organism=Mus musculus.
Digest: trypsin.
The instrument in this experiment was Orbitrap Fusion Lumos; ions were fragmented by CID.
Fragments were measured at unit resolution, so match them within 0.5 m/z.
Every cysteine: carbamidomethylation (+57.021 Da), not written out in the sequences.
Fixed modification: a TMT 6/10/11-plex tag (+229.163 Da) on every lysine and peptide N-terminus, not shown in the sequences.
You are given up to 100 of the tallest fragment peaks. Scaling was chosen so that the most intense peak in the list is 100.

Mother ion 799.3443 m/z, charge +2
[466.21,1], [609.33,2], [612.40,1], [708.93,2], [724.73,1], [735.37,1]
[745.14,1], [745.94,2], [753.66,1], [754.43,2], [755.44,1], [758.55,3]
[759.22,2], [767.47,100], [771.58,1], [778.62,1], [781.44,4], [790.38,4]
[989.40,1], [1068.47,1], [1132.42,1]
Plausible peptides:
- SYESM[+15.9949]CEYQR: high, 90%
Modified residues: oxidation on M5
Elemental formula: C63[13C]4H101N16[15N]O24S2
Error: -0.7 ppm
Explained intensity: 6%
Bonds covered: 2 of 9
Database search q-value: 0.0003
Protein: SPARC-related modular calcium-binding protein 1 (Smoc1, Q8BLY1)
Neutral mass: 1596.674 Da
Order not shown by the fragments: S1-E3, S4-E7, Y8-R10
Fragment matches: 466.21 [y3] | 609.33 [b3] | 790.38 [p-H2O++] | 1132.42 [b7]